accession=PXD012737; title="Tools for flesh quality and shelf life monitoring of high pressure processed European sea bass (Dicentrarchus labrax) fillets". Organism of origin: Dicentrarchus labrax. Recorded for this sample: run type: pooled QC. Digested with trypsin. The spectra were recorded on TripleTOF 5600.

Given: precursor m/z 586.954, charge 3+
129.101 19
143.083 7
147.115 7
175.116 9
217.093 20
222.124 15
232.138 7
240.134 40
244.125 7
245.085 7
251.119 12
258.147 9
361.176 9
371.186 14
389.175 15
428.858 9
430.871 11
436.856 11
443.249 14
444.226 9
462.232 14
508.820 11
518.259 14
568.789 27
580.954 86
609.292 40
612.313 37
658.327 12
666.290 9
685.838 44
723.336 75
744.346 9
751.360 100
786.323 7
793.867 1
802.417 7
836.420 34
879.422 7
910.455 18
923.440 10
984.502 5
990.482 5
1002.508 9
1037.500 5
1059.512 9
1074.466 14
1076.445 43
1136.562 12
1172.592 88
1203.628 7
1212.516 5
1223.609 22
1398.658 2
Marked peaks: 751.360 -> y13²⁺, 580.954 -> precursor-H2O³⁺, 723.336 -> y6, 685.838 -> y12²⁺, 240.134 -> b2-H2O, 609.292 -> y5, 612.313 -> y11²⁺, 836.420 -> y7, 568.789 -> y10²⁺, 1223.609 -> y11, 462.232 -> y4, 1136.562 -> y10, 923.440 -> b8, 175.116 -> y1, 258.147 -> b2, 361.176 -> y3, 444.226 -> y4-H2O, 232.138 -> y2, 1398.658 -> b12
Best hit: EKMFSGDKINFTEGR
Reliability: very strong
Chemical formula: C76H119N21O25S | Calculated monoisotopic mass: 1757.8407 Da | Neutral mass: 1757.840 Da | Order taken from the database: E1-K2, G6-K8